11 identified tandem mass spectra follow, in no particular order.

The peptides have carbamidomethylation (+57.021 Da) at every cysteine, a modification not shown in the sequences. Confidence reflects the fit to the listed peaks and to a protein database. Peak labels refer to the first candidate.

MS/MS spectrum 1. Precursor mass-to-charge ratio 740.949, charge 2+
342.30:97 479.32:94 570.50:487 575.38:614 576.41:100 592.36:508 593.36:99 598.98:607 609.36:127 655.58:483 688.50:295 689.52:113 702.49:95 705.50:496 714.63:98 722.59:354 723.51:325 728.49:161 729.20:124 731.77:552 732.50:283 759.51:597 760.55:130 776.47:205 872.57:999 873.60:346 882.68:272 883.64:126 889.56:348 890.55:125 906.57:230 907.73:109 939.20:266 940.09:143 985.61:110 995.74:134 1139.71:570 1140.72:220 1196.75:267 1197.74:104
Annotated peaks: 575.38 [y5], 688.50 [y6], 759.51 [y7], 872.57 [y8], 1139.71 [y11], 570.50 [y11^2], 1196.75 [y12], 598.98 [y12^2], 655.58 [y13^2], 342.30 [b4], 609.36 [b7], 722.59 [b8], 906.57 [b10], 479.32 [b6-NH3], 592.36 [b7-NH3], 776.47 [b9-NH3], 889.56 [b10-NH3], 985.61 [y9 or b11-H2O], 731.77 [prec-H2O^2], 576.41 [y5 13C], 593.36 [b7-NH3 13C], 689.52 [y6 13C], 760.55 [y7 13C], 873.60 [y8 13C], 890.55 [b10-NH3 13C], 907.73 [b10 13C], 1140.72 [y11 13C], 1197.74 [y12 13C]
Possible peptides:
1. GNIGPGILALPIAFK (0.99)

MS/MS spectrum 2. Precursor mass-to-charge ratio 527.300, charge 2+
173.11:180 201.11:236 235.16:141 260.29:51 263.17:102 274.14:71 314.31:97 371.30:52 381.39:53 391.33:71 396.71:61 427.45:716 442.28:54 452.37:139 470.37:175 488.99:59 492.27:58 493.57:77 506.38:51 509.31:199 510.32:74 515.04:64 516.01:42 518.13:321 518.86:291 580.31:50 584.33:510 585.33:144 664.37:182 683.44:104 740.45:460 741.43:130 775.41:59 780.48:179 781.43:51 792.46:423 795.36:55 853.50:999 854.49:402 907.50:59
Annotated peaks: 584.33 [y6], 683.44 [y7], 740.45 [y8], 853.50 [y9], 427.45 [y9^2], 201.11 [b2], 314.31 [b3], 371.30 [b4], 470.37 [b5], 907.50 [b10], 452.37 [b5-H2O], 173.11 [a2], 442.28 [a5], 509.31 [y5-H2O or b6-H2O], 518.13 [prec-H2O^2], 585.33 [y6 13C], 741.43 [y8 13C], 854.49 [y9 13C]
Possible peptides:
1. TVLGVGPGPEK (0.99)

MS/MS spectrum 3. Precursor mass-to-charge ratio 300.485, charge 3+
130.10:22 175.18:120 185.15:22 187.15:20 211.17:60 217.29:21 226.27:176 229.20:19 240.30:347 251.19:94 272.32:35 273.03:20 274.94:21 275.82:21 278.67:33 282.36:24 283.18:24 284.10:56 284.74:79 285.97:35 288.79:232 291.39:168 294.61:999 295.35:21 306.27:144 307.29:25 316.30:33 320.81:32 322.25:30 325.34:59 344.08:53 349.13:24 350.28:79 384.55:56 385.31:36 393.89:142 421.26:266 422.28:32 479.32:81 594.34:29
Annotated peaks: 175.18 [y1], 306.27 [y2], 421.26 [y3], 325.34 [y5^2], 393.89 [y6^2], 251.19 [b2], 350.28 [b3], 479.32 [b4], 240.30 [b4^2], 594.34 [b5], 288.79 [b5-H2O^2], 322.25 [a3], 294.61 [prec-H2O^3], 422.28 [y3 13C]
Possible peptides:
1. IHVEDMR (0.99)

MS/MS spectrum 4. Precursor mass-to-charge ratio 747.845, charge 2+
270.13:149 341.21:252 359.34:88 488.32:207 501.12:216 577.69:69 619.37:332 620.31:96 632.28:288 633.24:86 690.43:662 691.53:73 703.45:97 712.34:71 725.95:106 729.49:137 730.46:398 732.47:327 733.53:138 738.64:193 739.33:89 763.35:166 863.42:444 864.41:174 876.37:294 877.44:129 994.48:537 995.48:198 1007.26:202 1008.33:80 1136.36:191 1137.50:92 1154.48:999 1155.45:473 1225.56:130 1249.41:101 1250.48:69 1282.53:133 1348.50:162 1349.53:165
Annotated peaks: 359.34 [y3], 488.32 [y4], 619.37 [y5], 732.47 [y6], 863.42 [y7], 994.48 [y8], 1154.48 [y9], 577.69 [y9^2], 1225.56 [y10], 1282.53 [y11], 690.43 [y12^2], 270.13 [b3], 501.12 [b5], 632.28 [b6], 763.35 [b7], 876.37 [b8], 1007.26 [b9], 1136.36 [b10], 1249.41 [b11], 1348.50 [b12], 341.21 [b4 or y3-H2O], 738.64 [prec-H2O^2], 620.31 [y5 13C], 633.24 [b6 13C], 733.53 [y6 13C], 864.41 [y7 13C], 877.44 [b8 13C], 995.48 [y8 13C], 1008.33 [b9 13C], 1155.45 [y9 13C], 1250.48 [b11 13C], 1349.53 [b12 13C]
Possible peptides:
1. DPGACMMLMELVK (0.99)

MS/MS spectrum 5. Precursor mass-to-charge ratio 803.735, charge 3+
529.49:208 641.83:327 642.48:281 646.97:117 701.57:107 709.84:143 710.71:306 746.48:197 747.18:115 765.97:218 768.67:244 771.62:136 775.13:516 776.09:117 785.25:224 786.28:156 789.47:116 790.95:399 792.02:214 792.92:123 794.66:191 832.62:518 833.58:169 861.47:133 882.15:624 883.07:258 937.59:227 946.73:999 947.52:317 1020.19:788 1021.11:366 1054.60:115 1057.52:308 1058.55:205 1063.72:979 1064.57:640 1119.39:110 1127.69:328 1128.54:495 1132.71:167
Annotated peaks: 832.62 [y8], 1057.52 [y10], 529.49 [y10^2], 641.83 [y12^2], 710.71 [y13^2], 775.13 [y14^2], 882.15 [y16^2], 946.73 [y17^2], 1020.19 [y18^2], 1063.72 [y19^2], 1128.54 [y20^2], 746.48 [b7], 861.47 [b8], 1127.69 [b10], 789.47 [b14^2], 833.58 [y8 13C], 1058.55 [y10 13C]
Possible peptides:
1. GPESFEVDEHPKPQTTLEGLAK (0.90)

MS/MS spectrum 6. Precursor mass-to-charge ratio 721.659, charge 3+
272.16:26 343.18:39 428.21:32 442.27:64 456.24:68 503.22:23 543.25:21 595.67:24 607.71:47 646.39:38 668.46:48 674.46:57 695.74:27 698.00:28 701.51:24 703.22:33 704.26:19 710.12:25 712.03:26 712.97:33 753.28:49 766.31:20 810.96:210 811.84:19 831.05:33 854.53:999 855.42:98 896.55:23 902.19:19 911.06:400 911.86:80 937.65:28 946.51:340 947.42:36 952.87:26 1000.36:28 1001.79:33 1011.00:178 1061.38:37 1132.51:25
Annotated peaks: 503.22 [y4], 703.22 [y6], 595.67 [y10^2], 646.39 [y11^2], 695.74 [y12^2], 753.28 [y13^2], 810.96 [y14^2], 854.53 [y15^2], 911.06 [y16^2], 1011.00 [y18^2], 272.16 [b3], 343.18 [b4], 456.24 [b5], 543.25 [b6], 831.05 [b16^2], 946.51 [y8 or y17^2], 704.26 [y6 13C]
Possible peptides:
1. AAEAISDDVTDEDKAEAEQR (0.99)

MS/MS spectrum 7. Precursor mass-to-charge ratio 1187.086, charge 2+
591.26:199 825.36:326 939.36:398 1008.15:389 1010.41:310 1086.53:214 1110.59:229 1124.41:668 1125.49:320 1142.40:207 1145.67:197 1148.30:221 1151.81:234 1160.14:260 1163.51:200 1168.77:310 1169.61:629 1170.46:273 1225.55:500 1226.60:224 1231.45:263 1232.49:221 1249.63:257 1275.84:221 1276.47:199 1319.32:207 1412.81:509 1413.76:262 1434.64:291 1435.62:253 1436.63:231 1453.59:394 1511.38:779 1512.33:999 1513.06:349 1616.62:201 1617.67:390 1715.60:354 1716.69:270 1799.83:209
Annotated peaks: 591.26 [y5], 825.36 [y7], 939.36 [y8], 1010.41 [y9], 1124.41 [y10], 1225.55 [y11], 1453.59 [y13], 1616.62 [y14], 1715.60 [y15], 1086.53 [y20^2], 1249.63 [b12], 1434.64 [b14], 1231.45 [b12-H2O], 1617.67 [b16-H2O], 1125.49 [y10 13C], 1226.60 [y11 13C], 1232.49 [b12-H2O 13C], 1716.69 [y15 13C]
Possible peptides:
1. DSSVAVVVYDITNANSFQQTSK (0.90)

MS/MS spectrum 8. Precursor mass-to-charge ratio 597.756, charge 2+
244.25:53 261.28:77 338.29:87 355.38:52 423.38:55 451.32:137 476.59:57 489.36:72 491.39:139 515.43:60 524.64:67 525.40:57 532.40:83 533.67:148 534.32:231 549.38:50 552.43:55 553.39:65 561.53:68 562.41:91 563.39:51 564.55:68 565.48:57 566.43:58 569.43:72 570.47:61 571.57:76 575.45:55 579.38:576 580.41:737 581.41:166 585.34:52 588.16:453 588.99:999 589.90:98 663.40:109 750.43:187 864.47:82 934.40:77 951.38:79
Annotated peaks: 261.28 [y2], 951.38 [y8], 533.67 [y9^2], 569.43 [y10^2], 588.99 [prec-H2O^2]
Possible peptides:
1. GADINSCDTNK (0.90)

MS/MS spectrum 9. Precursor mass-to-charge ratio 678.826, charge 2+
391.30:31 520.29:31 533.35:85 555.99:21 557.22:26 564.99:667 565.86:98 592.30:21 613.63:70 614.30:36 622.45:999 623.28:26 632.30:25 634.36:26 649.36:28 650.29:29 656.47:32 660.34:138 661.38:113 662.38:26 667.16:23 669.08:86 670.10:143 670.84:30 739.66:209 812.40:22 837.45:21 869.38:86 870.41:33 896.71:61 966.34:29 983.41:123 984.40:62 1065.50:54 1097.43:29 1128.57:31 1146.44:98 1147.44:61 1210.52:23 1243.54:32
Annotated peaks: 391.30 [y3], 520.29 [y4], 649.36 [y5], 812.40 [y6], 869.38 [y7], 983.41 [y8], 1146.44 [y9], 1243.54 [y10], 622.45 [y10^2], 837.45 [b7], 1097.43 [b9], 1210.52 [b10], 632.30 [y5-NH3], 1128.57 [y9-H2O], 564.99 [y9-H2O^2], 670.10 [prec-H2O^2], 870.41 [y7 13C], 984.40 [y8 13C], 1147.44 [y9 13C]
Possible peptides:
1. IPYNGYEEMIK (0.99)

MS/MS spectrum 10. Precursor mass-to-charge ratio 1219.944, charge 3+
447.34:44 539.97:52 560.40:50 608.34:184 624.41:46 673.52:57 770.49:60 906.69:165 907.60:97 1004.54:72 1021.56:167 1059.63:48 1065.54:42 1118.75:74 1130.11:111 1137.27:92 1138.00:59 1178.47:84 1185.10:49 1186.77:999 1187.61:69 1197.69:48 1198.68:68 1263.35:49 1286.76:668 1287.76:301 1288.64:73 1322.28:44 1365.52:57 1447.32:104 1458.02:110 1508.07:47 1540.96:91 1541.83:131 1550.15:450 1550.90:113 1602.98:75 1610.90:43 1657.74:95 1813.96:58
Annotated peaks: 906.69 [y8], 1021.56 [y9], 1118.75 [y10], 608.34 [y11^2], 1286.76 [y12], 1458.02 [y27^2], 1550.15 [y29^2], 447.34 [b4], 560.40 [b5], 1004.54 [b9], 1602.98 [b14], 1137.27 [b21^2], 1186.77 [b22^2], 1657.74 [b31^2], 1197.69 [y11-H2O], 1198.68 [y11-NH3], 1540.96 [y29-H2O^2], 907.60 [y8 13C], 1287.76 [y12 13C]
Possible peptides:
1. LFDAIPSPYDNQIQAENANNGVAPPDLSYVVLGR (0.90)

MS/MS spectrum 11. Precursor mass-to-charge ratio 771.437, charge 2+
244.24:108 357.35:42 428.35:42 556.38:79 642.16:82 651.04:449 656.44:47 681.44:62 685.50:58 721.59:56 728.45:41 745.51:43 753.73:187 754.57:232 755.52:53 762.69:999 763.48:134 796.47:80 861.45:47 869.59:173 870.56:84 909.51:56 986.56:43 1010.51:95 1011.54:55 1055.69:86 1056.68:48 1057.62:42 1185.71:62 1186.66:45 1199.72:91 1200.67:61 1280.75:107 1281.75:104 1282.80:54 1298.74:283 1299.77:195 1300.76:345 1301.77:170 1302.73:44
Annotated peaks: 244.24 [y2], 357.35 [y3], 428.35 [y4], 556.38 [y5], 869.59 [y8], 1055.69 [y9], 1199.72 [y11], 1300.76 [y12], 651.04 [y12^2], 986.56 [b9], 1185.71 [b11], 1298.74 [b12], 642.16 [y12-H2O^2], 656.44 [b6-NH3], 754.57 [b7-H2O], 1280.75 [b12-H2O], 762.69 [prec-H2O^2], 870.56 [y8 13C], 1056.68 [y9 13C], 1186.66 [b11 13C], 1200.67 [y11 13C], 1299.77 [b12 13C], 1301.77 [y12 13C]
Possible peptides:
1. LQTGSWVTLQAIPK (0.99)

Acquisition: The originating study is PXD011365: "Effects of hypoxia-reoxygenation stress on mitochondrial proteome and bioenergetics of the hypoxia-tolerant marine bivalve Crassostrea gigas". Source species: Magallana gigas. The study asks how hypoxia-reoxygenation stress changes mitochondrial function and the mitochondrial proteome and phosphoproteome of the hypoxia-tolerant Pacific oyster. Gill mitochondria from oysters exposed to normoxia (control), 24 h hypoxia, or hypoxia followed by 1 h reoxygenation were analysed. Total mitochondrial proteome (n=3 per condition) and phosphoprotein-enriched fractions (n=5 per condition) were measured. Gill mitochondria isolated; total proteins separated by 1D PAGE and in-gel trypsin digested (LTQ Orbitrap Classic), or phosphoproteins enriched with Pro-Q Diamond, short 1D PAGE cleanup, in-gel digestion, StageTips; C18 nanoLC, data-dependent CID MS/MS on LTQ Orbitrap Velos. The proteins underwent trypsin digestion. Expect fragment mass errors of up to 0.5 m/z.